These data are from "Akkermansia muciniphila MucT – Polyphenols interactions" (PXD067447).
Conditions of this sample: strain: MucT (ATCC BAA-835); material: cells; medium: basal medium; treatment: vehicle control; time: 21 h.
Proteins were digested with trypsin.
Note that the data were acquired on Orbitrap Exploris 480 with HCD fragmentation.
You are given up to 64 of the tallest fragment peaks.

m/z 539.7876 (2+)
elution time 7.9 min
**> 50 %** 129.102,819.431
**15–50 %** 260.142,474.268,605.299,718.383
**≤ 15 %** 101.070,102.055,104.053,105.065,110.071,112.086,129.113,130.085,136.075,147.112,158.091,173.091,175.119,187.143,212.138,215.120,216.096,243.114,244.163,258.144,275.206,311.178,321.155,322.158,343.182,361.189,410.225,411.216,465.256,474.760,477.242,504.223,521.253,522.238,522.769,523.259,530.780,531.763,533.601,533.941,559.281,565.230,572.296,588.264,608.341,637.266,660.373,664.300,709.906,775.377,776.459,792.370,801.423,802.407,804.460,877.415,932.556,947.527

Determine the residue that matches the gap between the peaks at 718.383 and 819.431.
The step is 101.048; threonine (T) has residue mass 101.048 and matches it.

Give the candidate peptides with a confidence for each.
MKTLQSNTR - 99%

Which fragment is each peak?
101.070: immonium Q
104.053: immonium M
112.086: immonium R-NH3
129.113: immonium R
158.091: y(1)-NH3+
175.119: y(1)+
216.096: internal-QS
243.114: b(2)-NH3+
260.142: b(2)+
343.182: b(3)-H2O+
361.189: b(3)+
477.242: y(4)+
530.780: precursor-H2O++
605.299: y(5)+
718.383: y(6)+
801.423: y(7)-H2O+
802.407: y(7)-NH3+
819.431: y(7)+
947.527: y(8)+

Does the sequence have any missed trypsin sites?
1 missed, following K2.

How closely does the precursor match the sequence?
The mass error is +0.5 ppm, as the calculated m/z is 539.7873.

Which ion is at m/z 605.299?
Ion y(5)+ is the peak at m/z 605.299: the last 5 residues (QSNTR), charge 1+.

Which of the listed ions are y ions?
y1, y4, y5, y6, y7 and y8.